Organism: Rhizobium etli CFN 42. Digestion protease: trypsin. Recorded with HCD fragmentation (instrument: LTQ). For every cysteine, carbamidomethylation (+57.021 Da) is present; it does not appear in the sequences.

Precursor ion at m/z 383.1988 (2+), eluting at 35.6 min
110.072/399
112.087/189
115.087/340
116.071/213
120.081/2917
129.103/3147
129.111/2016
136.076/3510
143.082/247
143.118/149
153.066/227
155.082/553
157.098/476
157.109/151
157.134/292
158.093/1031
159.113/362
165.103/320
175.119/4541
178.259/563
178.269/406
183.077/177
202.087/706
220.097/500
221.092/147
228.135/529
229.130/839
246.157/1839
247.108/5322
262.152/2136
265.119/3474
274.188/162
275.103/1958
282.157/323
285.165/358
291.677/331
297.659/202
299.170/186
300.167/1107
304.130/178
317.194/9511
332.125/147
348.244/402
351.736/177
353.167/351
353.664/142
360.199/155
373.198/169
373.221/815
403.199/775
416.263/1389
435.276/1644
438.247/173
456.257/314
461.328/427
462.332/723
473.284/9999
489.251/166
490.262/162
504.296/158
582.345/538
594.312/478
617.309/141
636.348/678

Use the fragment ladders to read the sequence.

Precursor record: m/z 383.1988 | charge 2+ | neutral mass 764.383 Da.

Take water plus a proton (19.018) as the start and read the y series from the C-terminus:
y1 175.119: +156.101 = R
y2 246.157: +71.038 = A
y3 317.194: +71.037 = A
y4 416.263: +99.069 = V
y5 473.284: +57.021 = G
y6 636.348: +163.064 = Y
Last y -> MH+ (whole peptide): 129.04 = E

Matched peptide: EYGVAAR. Calculated mass: 764.382 Da.

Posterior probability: 0.99
Peak annotations:
Imm-R-NH3	112.087
AA-CO internal	115.087
GV-CO internal	129.103
Imm-Y	136.076
AA internal	143.082
GV internal	157.098
y1-H2O	157.109
y1-NH3	158.093
y1	175.119
YG internal	221.092
GVA internal	228.135
y2-NH3	229.130
y2	246.157
a2	265.119
b2-H2O	275.103
GVAA internal	299.170
y3-NH3	300.167
y3	317.194
b3-H2O	332.125
y4	416.263
y5-NH3	456.257
y5	473.284
y6	636.348